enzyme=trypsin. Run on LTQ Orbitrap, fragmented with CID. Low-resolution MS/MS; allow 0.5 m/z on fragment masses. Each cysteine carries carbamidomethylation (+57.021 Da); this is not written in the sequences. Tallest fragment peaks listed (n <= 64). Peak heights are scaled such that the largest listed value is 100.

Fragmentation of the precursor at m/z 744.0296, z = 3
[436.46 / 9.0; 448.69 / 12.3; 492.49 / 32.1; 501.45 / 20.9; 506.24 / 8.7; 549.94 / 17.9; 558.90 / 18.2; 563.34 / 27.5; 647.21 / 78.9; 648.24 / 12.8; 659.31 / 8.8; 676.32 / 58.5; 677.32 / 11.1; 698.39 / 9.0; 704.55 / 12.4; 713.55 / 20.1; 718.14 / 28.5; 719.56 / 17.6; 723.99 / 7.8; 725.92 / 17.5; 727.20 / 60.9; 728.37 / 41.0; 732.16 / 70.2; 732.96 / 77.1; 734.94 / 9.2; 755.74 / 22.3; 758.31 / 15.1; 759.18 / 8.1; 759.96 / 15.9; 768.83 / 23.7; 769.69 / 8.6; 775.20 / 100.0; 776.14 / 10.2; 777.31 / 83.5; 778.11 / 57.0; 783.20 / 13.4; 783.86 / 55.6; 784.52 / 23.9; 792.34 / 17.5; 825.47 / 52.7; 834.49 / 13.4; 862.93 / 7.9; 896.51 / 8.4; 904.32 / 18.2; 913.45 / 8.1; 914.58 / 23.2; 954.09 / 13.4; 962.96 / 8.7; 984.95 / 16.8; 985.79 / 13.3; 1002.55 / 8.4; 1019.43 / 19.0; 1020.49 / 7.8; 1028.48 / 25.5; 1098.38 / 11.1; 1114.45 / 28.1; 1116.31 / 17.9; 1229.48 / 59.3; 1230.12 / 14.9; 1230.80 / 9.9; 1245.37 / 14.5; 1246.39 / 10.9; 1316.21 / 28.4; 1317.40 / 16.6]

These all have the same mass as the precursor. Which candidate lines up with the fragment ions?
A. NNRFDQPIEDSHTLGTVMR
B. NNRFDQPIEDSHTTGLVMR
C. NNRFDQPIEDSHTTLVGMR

Answer: A, NNRFDQPIEDSHTLGTVMR. Ion types: b and y; matched: 25 for A, 21 for B and 20 for C.

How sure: very strong, 99%
Fragment ions: {"y9++": 501.45, "y4": 506.24, "y10++": 558.90, "y5": 563.34, "b5": 647.21, "b5 M+1": 648.24, "y6": 676.32, "y6 M+1": 677.32, "b12++": 727.20, "b13-H2O++": 768.83, "b6": 775.20, "b6 M+1": 776.14, "y7": 777.31, "y14++": 792.34, "b14-H2O++": 825.47, "b14++": 834.49, "b15++": 862.93, "b16-H2O++": 904.32, "b16++": 913.45, "b17++": 962.96, "b18-H2O++": 1019.43, "b18++": 1028.48, "b9": 1114.45, "b10": 1229.48}